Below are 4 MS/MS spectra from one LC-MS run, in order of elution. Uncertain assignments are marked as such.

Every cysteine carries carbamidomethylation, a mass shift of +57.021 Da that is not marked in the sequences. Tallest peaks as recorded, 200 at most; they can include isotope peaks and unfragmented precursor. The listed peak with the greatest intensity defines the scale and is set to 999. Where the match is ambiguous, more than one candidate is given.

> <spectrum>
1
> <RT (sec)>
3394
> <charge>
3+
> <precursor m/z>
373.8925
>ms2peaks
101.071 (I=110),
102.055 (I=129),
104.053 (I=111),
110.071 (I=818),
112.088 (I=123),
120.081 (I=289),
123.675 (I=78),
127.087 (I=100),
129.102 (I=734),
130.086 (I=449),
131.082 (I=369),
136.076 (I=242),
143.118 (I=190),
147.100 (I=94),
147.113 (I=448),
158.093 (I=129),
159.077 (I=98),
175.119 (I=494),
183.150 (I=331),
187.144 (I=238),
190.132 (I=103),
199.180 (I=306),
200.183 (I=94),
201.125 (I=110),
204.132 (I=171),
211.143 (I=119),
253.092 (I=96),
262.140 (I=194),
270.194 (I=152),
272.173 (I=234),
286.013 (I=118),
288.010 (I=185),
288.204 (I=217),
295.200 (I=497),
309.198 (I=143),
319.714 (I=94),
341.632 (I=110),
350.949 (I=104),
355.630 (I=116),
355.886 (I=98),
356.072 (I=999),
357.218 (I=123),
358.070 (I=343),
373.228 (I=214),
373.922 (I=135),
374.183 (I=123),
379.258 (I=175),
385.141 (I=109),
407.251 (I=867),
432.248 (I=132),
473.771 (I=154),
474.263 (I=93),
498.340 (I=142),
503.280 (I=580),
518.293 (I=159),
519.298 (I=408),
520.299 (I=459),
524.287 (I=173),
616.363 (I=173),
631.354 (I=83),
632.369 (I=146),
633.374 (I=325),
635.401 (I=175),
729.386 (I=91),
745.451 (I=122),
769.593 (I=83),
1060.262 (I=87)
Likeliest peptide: RLHPLAGLDK
Certainty: secure
Close rivals: -
Fragment annotation: {"147.113": "y1 +K", "262.140": "y2 +D", "432.248": "y4 +GL", "503.280": "y5 +A", "616.363": "y6 +L", "357.218": "y7(2+) +P", "270.194": "b2 +RL", "407.251": "b3 +H", "204.132": "b3(2+)", "309.198": "b5(2+) +PL", "745.451": "b7 +AG", "129.102": "y1-H2O", "130.086": "y1-NH3", "473.771": "y9-NH3(2+)", "127.087": "b2-NH3(2+)", "379.258": "a3", "110.071": "imm. H", "112.088": "imm. R-NH3"}

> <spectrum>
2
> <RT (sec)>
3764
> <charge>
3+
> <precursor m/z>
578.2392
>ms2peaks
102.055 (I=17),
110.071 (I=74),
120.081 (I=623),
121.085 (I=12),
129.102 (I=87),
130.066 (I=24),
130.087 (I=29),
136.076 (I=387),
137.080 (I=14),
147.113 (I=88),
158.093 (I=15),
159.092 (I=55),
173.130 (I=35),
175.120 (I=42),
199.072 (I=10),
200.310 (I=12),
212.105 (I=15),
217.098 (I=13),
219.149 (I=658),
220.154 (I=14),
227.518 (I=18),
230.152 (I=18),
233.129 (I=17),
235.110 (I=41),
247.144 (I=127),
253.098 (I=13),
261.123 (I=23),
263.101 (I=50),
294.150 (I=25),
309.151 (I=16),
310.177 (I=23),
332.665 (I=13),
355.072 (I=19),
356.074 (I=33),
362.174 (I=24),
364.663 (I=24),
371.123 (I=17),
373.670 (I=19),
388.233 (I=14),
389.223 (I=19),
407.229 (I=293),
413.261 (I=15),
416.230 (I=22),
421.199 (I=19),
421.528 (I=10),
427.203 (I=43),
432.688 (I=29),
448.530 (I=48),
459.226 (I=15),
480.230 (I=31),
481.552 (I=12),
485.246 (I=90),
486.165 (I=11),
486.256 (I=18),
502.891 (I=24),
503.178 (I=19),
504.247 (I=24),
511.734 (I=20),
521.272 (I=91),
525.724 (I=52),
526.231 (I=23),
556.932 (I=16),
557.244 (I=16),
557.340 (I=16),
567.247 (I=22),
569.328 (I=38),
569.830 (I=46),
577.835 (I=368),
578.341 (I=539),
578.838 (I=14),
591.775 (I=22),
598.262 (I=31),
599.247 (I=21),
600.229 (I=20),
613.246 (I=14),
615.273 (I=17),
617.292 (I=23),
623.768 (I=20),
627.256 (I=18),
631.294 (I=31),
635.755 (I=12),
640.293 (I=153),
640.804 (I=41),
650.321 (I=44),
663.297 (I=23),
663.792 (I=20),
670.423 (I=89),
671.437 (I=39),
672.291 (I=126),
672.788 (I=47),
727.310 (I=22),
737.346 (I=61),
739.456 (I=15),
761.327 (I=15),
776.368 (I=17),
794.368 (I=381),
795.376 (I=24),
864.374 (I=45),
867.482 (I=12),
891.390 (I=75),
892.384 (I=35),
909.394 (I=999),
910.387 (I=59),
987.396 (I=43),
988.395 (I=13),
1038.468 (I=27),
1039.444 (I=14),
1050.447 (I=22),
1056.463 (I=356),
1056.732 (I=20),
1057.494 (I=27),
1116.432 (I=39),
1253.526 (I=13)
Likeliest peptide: (-18.01)-EDYPNRDDEHWM(+15.99)K
Certainty: uncertain
Close rivals: -
Fragment annotation: {"147.113": "y1 +K", "294.150": "y2 +M(+15.99)", "480.230": "y3 +W", "617.292": "y4 +H", "309.151": "y4(2+)", "373.670": "y5(2+) +E", "623.768": "y9(2+)", "672.291": "y10(2+) +P", "502.891": "y11(3+) +Y", "987.396": "b8", "1116.432": "b9 +E", "627.256": "b10(2+) +H", "129.102": "y1-H2O", "130.087": "y1-NH3", "230.152": "y2-CH4SO", "416.230": "y3-CH4SO", "364.663": "y5-H2O(2+)", "591.775": "y9-CH4SO(2+)", "663.297": "y10-H2O(2+)", "199.072": "a2", "102.055": "imm. E", "110.071": "imm. H", "136.076": "imm. Y", "159.092": "imm. W", "137.080": "imm. Y+i", "672.788": "y10(2+)+i", "988.395": "b8+i"}

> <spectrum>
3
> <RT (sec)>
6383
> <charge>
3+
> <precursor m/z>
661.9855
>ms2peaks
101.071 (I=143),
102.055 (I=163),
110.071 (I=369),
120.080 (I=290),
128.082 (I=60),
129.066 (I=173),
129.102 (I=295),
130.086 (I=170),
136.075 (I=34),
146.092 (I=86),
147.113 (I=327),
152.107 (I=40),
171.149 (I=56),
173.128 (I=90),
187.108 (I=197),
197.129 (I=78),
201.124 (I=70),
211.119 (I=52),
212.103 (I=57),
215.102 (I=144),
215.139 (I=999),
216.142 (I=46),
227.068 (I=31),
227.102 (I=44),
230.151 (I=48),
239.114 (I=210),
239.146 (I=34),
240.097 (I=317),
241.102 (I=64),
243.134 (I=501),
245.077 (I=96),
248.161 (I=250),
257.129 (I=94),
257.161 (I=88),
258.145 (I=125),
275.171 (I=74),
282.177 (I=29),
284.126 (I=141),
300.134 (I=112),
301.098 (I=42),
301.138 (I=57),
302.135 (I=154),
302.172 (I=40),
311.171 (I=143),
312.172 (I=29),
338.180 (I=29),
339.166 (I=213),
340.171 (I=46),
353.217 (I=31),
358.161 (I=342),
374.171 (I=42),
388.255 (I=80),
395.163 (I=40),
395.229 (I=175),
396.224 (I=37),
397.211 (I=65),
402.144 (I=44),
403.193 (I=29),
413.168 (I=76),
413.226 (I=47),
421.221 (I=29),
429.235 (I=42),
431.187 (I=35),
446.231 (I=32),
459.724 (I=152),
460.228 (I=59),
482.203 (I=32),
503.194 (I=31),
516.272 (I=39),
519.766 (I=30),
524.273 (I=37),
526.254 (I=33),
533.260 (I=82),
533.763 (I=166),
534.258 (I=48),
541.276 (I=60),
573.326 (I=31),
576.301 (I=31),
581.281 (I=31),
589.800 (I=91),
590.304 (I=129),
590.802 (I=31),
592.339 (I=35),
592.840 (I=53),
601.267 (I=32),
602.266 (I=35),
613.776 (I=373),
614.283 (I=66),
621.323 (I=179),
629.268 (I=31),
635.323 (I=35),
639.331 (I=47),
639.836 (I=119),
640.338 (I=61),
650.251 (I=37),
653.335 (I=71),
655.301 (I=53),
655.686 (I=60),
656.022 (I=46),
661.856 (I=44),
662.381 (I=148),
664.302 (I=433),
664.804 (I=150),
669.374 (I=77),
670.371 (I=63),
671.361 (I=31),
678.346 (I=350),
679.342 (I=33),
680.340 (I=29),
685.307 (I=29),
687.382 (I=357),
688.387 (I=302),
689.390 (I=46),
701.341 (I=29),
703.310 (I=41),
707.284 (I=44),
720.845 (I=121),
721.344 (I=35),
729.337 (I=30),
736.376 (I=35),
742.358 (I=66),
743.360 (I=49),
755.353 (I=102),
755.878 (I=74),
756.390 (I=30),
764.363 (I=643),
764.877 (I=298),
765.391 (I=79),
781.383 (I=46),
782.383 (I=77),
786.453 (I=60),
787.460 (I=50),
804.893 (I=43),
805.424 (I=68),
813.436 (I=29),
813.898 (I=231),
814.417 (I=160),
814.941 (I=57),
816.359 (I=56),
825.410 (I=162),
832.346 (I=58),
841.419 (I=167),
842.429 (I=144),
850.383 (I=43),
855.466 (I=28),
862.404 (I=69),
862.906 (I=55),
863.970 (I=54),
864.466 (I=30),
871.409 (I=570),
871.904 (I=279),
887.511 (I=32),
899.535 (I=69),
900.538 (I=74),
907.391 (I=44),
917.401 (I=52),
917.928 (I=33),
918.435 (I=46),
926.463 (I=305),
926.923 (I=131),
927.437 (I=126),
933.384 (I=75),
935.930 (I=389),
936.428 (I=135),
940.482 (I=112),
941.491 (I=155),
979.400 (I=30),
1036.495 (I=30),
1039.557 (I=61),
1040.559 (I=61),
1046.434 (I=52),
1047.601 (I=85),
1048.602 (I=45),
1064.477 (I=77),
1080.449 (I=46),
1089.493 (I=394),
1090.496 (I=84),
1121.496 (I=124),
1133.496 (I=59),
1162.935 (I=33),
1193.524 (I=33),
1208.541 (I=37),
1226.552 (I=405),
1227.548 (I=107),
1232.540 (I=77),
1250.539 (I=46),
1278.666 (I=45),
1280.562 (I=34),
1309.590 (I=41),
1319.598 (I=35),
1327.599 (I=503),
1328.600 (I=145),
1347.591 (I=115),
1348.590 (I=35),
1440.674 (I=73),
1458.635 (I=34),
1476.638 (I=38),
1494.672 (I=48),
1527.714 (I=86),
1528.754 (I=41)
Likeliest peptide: LEDVSITHM(+31.99)TFGPEFTK
Certainty: probable
Close rivals: -
Fragment annotation: {"147.113": "y1 +K", "248.161": "y2 +T", "395.229": "y3 +F", "524.273": "y4 +E", "621.323": "y5 +P", "678.346": "y6 +G", "825.410": "y7 +F", "926.463": "y8 +T", "1089.493": "y9 +M(+31.99)", "1226.552": "y10 +H", "613.776": "y10(2+)", "1327.599": "y11 +T", "664.302": "y11(2+)", "1440.674": "y12 +I", "720.845": "y12(2+)", "1527.714": "y13 +S", "764.363": "y13(2+)", "813.898": "y14(2+) +V", "871.409": "y15(2+) +D", "935.930": "y16(2+) +E", "243.134": "b2 +LE", "358.161": "b3 +D", "129.102": "y1-H2O", "130.086": "y1-NH3", "230.151": "y2-H2O", "1208.541": "y10-H2O", "1309.590": "y11-H2O", "655.301": "y11-H2O(2+)", "755.353": "y13-H2O(2+)", "804.893": "y14-H2O(2+)", "862.404": "y15-H2O(2+)", "926.923": "y16-H2O(2+)", "526.254": "b5-H2O", "639.331": "b6-H2O", "215.139": "a2", "173.128": "int SI-CO", "187.108": "int VS", "201.124": "int SI", "211.119": "int TH-CO", "215.102": "int DV", "227.068": "int ED-H2O", "227.102": "int PE", "239.114": "int TH", "245.077": "int ED", "284.126": "int GPE", "301.098": "int HM(+31.99)", "302.135": "int DVS", "302.172": "int SIT", "374.171": "int PEF", "402.144": "int THM(+31.99)", "503.194": "int THM(+31.99)T", "102.055": "imm. E", "110.071": "imm. H", "120.080": "imm. F", "216.142": "a2+i", "614.283": "y10(2+)+i", "664.804": "y11(2+)+i", "721.344": "y12(2+)+i", "862.906": "y15-H2O(2+)+i", "871.904": "y15(2+)+i", "936.428": "y16(2+)+i", "1090.496": "y9+i", "1227.548": "y10+i", "1328.600": "y11+i"}

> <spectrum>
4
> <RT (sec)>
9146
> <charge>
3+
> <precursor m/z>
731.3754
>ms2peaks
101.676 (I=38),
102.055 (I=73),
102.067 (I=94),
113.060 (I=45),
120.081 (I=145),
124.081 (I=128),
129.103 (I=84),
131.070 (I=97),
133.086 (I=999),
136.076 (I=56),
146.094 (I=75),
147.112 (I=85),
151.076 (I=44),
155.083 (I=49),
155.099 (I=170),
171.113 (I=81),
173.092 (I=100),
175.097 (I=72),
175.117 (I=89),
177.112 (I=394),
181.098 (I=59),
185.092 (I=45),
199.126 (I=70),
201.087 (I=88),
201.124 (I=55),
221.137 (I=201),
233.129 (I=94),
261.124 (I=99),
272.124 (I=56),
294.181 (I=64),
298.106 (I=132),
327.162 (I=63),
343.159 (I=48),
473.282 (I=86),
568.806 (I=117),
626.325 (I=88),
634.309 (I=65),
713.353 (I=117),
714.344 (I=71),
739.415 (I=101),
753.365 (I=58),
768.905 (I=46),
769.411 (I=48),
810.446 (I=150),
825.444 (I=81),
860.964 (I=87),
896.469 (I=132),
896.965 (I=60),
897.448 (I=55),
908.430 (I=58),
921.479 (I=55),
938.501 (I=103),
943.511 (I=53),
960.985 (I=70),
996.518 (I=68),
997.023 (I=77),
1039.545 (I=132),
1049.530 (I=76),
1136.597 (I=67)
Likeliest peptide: EAAEAAIQVEVLENLQSVLK with a calcium ion in place of two protons (+37.947 Da); the site is not settled
Certainty: uncertain
Close rivals: -
Fragment annotation: {"147.112": "y1 +K", "768.905": "y13(2+)", "825.444": "y14(2+) +I", "860.964": "y15(2+) +A", "896.469": "y16(2+) +A", "960.985": "y17(2+) +E", "996.518": "y18(2+) +A", "201.087": "b2 +EA", "272.124": "b3 +A", "129.103": "y1-H2O", "102.055": "a1", "173.092": "a2", "769.411": "y13(2+)+i", "896.965": "y16(2+)+i", "997.023": "y18(2+)+i"}

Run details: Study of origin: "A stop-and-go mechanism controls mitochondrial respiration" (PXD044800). This one is from Saccharomyces cerevisiae. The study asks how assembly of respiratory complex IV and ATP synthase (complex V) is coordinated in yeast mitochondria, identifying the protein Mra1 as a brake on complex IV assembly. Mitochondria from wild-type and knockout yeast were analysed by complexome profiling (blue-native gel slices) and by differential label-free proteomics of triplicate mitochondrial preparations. The sample: material: mitochondria. Digest: trypsin. These spectra were measured on Orbitrap Exploris 480.